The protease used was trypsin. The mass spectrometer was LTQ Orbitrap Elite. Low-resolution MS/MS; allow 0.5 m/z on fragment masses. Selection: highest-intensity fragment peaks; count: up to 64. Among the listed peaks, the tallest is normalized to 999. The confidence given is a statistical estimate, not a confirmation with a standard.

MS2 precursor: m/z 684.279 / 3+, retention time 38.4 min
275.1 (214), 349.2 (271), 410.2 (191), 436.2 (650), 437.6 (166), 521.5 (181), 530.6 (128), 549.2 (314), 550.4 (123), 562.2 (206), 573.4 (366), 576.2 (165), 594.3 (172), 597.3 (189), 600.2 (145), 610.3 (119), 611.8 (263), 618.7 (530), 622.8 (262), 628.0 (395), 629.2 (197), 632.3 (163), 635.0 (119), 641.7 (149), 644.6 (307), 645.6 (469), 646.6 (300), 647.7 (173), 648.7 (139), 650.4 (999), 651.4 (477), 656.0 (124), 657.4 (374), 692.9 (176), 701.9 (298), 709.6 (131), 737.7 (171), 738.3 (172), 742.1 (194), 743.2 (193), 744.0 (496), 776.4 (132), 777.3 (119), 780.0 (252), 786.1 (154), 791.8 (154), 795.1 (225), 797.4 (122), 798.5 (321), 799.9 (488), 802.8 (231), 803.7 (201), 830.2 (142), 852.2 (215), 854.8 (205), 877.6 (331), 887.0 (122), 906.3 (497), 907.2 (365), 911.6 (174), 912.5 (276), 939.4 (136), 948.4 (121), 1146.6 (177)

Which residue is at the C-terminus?
Arginine, written R.

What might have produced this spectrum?
- GGHM[+15.9949]DDGGYSM[+15.9949]NFTLSSSR (0.98)

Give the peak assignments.
ion	m/z
y3	349.2
y4	436.2
y5	549.2
y5^2	275.1
y6	650.4
y7	797.4
y8	911.6
y10^2	573.4
b9	906.3
b12^2	628.0
b16^2	852.2
b12-H2O^2	618.7
y6 isotope	651.4
b9 isotope	907.2